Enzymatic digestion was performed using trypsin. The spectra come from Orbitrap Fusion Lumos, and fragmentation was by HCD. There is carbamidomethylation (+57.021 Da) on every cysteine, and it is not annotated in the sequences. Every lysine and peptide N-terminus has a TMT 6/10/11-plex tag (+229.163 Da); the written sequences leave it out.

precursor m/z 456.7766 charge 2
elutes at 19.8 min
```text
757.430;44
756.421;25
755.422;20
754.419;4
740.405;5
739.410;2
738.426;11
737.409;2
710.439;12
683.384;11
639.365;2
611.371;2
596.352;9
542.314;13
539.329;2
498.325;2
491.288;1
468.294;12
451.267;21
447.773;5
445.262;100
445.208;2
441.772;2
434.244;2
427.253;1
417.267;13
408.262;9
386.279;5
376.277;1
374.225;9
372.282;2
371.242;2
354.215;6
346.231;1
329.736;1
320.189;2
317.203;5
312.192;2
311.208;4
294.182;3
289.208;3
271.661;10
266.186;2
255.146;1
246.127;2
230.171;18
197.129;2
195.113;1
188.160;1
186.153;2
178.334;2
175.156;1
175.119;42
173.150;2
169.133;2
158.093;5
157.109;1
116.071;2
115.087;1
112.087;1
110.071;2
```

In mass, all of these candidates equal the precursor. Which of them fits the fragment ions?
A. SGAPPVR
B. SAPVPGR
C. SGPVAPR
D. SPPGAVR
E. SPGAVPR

Option A. Matched b and y ions stand at 10 for A, 4 for B, 6 for C, 5 for D and 6 for E.

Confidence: confident, 99%
Fragment assignments: 445.26 -> b3, 175.12 -> y1, 451.27 -> y4-17, 230.17 -> intact tag, 417.27 -> a3, 542.31 -> b4, 468.29 -> y4, 374.23 -> b2, 596.35 -> y6, 354.22 -> y3-17, 158.09 -> y1-17, 317.20 -> b1, 447.77 -> parent-18(2+), 289.21 -> a1, 294.18 -> int. PPV, 539.33 -> y5, 169.13 -> int. PV-28, 639.37 -> b5, 371.24 -> y3, 611.37 -> a5, 197.13 -> int. PV, 157.11 -> y1-18, 427.25 -> b3-18, 195.11 -> int. PP, 346.23 -> a2, 112.09 -> immonium R-17